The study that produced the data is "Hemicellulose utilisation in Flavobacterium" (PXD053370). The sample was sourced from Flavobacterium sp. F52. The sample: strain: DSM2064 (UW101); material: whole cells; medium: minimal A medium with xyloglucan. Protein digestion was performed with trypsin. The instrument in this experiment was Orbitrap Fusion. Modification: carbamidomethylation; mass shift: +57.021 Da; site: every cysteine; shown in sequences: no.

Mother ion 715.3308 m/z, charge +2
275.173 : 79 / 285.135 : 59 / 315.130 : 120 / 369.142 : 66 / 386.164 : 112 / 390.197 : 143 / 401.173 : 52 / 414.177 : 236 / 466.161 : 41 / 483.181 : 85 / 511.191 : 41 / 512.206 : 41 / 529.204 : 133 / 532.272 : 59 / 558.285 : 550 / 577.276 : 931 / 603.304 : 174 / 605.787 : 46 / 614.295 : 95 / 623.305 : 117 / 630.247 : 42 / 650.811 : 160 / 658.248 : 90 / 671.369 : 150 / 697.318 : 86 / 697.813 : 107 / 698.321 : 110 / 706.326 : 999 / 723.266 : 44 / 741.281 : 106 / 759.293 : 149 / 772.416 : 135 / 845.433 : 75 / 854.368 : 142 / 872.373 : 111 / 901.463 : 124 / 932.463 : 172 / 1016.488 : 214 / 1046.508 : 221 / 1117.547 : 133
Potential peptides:
* EFHDETLPADGAK (prob. 99%)
Chemical formula: C62H92N16O23 | Precursor mass error: -3.5 ppm | Intensity explained: 73% | Bond coverage: 9 of 12 | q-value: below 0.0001 | Protein match: Phosphomethylpyrimidine synthase (thiC, A0AAC9CY83) | Protein positions: 548-560 | Measured neutral mass: 1428.647 Da | Order not fixed by the main ion series: P8-A9, G11-K13
Peaks accounted for:
275.173: y3 +GAK
390.197: y4 +D
558.285: y6 +PA
671.369: y7 +L
772.416: y8 +T
901.463: y9 +E
1016.488: y10 +D
577.276: y11^2+ +H
650.811: y12^2+ +F
414.177: b3 +EFH
529.204: b4 +D
658.248: b5 +E
759.293: b6 +T
872.373: b7 +L
511.191: b4-H2O
741.281: b6-H2O
854.368: b7-H2O
630.247: a5
706.326: precursor-H2O^2+
285.135: internal FH
315.130: internal ADGA
483.181: internal HDET